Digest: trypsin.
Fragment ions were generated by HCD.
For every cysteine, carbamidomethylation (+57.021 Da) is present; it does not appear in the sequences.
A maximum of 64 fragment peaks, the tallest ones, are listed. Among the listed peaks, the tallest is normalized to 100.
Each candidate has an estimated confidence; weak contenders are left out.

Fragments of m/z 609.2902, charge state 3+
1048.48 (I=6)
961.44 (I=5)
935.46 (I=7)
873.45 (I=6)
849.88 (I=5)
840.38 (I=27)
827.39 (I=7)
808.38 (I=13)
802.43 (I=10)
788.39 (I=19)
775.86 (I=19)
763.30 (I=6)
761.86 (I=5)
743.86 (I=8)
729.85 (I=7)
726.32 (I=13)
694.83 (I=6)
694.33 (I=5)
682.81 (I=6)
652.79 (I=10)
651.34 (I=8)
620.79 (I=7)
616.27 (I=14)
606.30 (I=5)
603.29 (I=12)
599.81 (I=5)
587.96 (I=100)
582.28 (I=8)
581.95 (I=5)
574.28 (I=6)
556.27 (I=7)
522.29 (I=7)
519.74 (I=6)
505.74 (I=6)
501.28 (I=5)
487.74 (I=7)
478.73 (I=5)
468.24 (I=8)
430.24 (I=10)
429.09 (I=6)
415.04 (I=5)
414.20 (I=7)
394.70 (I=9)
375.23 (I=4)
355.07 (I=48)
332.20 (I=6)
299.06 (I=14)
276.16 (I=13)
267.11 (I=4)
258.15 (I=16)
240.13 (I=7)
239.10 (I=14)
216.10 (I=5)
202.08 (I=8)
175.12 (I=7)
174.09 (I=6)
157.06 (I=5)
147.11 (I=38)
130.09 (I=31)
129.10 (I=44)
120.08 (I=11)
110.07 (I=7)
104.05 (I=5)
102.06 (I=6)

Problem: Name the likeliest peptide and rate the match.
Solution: SNREEM(ox)KFHEFVEK - confident

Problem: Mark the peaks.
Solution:
- 147.11: y1
- 276.16: y2
- 375.23: y3
- 522.29: y4
- 651.34: y5
- 788.39: y6
- 394.70: y6^2
- 935.46: y7
- 468.24: y7^2
- 202.08: b2
- 616.27: b5
- 763.30: b6
- 519.74: b8^2
- 652.79: b10^2
- 726.32: b11^2
- 775.86: b12^2
- 840.38: b13^2
- 129.10: y1-H2O
- 130.09: y1-NH3
- 258.15: y2-H2O
- 174.09: a2
- 587.96: p-CH4SO^3
- 603.29: p-H2O^3
- 267.11: HE internal
- 102.06: imm. E
- 104.05: imm. M
- 110.07: imm. H
- 120.08: imm. F

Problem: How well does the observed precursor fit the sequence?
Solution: The m/z should be 609.2894 in theory, so the error is +1.3 ppm.